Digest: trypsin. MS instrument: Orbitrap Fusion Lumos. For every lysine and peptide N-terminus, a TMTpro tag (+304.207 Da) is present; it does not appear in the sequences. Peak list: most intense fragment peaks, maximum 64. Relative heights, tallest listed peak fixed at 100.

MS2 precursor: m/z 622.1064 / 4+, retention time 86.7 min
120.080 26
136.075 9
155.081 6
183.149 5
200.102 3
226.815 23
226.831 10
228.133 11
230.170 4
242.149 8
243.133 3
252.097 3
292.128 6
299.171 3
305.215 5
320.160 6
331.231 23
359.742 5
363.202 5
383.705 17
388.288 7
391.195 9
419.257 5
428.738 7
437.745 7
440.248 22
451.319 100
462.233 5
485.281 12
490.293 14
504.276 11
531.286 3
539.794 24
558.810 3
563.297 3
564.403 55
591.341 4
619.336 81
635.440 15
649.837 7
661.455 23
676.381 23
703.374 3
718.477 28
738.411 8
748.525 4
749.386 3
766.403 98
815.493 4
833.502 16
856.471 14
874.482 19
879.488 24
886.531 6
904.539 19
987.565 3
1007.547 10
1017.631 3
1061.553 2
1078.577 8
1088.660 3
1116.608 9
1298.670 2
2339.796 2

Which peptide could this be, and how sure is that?
#1 NAEFLQAYGVAIADGPLK, 99%

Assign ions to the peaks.
* 120.080 = immonium F
* 136.075 = immonium Y
* 155.081 = GP internal
* 200.102 = QA internal
* 228.133 = GVA internal
* 242.149 = LQ internal
* 292.128 = AYG internal
* 305.215 = cleaved tag
* 320.160 = YGV internal
* 331.231 = y3²⁺
* 359.742 = y4²⁺
* 391.195 = AYGV internal
* 419.257 = b1
* 451.319 = y1
* 490.293 = b2
* 564.403 = y2
* 591.341 = a3
* 619.336 = b3
* 661.455 = y3
* 718.477 = y4
* 738.411 = a4
* 766.403 = b4
* 815.493 = y5-H2O
* 833.502 = y5
* 879.488 = b5
* 886.531 = y6-H2O
* 904.539 = y6
* 1007.547 = b6
* 1017.631 = y7
* 1061.553 = b7-NH3
* 1078.577 = b7
* 1088.660 = y8
* 1298.670 = b9

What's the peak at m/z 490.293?
m/z 490.293 is assigned as b2, that is, the first 2 residues (NA), charge 1+.